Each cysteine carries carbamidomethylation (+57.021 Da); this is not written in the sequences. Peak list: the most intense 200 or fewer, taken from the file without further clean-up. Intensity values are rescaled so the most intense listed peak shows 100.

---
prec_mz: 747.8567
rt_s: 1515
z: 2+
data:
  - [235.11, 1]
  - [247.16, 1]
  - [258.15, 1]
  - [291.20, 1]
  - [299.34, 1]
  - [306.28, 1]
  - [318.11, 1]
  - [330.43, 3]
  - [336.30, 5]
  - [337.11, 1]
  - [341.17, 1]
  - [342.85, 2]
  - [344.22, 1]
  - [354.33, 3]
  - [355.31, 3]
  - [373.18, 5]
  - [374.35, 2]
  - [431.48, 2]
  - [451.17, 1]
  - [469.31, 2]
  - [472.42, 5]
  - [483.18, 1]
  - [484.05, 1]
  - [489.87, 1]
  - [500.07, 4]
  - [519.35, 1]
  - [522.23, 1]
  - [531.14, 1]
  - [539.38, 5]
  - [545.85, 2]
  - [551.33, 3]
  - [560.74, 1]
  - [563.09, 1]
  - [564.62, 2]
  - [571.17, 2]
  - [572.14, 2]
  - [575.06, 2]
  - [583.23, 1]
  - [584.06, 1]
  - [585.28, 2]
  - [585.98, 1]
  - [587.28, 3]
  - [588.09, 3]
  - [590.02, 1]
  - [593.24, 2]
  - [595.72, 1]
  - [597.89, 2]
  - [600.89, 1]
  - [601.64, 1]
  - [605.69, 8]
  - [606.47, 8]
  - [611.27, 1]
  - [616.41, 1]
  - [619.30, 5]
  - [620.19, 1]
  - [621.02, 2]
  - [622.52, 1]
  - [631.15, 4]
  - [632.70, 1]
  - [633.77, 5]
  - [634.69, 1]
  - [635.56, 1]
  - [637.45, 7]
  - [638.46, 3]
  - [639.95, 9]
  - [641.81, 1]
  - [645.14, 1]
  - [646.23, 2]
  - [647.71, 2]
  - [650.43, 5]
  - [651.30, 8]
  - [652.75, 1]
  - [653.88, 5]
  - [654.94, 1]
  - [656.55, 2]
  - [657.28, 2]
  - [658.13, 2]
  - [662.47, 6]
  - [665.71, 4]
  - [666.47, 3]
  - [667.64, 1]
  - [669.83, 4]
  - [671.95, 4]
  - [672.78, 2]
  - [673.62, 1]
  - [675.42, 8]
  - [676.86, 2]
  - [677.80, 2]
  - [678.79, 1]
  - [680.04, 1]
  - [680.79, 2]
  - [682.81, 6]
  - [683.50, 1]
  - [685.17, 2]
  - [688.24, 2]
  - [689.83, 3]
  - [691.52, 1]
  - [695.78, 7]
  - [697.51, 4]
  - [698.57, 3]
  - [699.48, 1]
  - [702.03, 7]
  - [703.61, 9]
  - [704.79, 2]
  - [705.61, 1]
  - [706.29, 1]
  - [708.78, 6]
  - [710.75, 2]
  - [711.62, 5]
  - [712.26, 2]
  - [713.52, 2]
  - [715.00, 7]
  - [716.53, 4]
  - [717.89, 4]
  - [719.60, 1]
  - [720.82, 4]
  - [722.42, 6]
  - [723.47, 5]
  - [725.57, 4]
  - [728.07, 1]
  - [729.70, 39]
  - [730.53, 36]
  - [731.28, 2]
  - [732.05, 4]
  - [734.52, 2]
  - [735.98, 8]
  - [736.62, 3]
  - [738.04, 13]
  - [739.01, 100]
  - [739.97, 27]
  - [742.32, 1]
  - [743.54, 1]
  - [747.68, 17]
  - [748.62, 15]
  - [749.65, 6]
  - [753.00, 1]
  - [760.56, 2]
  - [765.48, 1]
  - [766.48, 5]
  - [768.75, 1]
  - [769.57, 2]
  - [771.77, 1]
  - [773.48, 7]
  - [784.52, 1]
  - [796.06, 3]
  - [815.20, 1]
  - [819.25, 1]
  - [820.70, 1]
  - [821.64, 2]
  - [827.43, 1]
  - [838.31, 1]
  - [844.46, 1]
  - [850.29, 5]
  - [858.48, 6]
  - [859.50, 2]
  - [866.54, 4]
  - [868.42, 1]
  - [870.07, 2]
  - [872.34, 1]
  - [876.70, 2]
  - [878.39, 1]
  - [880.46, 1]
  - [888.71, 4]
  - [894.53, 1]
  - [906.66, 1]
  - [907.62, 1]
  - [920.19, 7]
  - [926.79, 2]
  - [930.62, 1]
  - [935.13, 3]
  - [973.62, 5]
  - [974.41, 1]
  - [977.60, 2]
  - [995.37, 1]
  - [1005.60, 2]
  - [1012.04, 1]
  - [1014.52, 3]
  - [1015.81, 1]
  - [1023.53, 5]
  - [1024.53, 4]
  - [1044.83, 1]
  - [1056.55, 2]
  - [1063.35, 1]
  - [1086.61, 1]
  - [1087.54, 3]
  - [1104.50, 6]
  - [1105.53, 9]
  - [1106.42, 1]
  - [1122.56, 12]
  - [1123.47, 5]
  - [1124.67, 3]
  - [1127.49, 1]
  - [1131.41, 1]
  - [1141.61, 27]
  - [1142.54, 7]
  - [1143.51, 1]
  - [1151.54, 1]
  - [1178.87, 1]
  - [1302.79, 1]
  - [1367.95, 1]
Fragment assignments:
- y3+ +PEK, 373.18
- y4+ +V, 472.42
- y7+ +KEE, 858.48
- y8+ +D, 973.62
- y10+ +PA, 1141.61
- y11++ +H, 639.95
- b3+ +ESH, 354.33
- b6+ +PAD, 637.45
- b9+ +KEE, 1023.53
- b10+ +V, 1122.56
- b3-H2O+, 336.30
- b6-H2O+, 619.30
- b9-H2O+, 1005.60
- b10-H2O+, 1104.50
- b10-NH3+, 1105.53
- precursor-H2O++, 739.01
- b6-H2O+ iso1, 620.19
- b6+ iso1, 638.46
- y7+ iso1, 859.50
- b9+ iso1, 1024.53
- b10-NH3+ iso1, 1106.42
- b10+ iso1, 1123.47
- y10+ iso1, 1142.54
Proposed sequence: ESHPADKEEVPEK
Reliability: confident
Molecular formula: C63H99N17O25; Monoisotopic mass: 1493.6998 Da; Precursor mass error: -0.6 ppm; Bonds covered: 6 of 12; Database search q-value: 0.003; Measured neutral mass: 1493.699 Da; Order not shown by the fragments: E1-S2, P4-A5, K7-E9, P11-K13

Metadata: Material from Mus musculus was analysed. Conditions of this sample: material: brain HA immunoprecipitate, HA-MOP gel band; genotype: HA-MOP knock-in (HA-tagged Oprm1); treatment: etonitazene; dose: 30 µg/kg i.p; time: 30 min; extract: anti-HA immunoprecipitation, in-gel tryptic digest. Enzymatic digestion was performed using trypsin. Instrument: LTQ Orbitrap Velos, CID. Expect fragment mass errors of up to 0.5 m/z.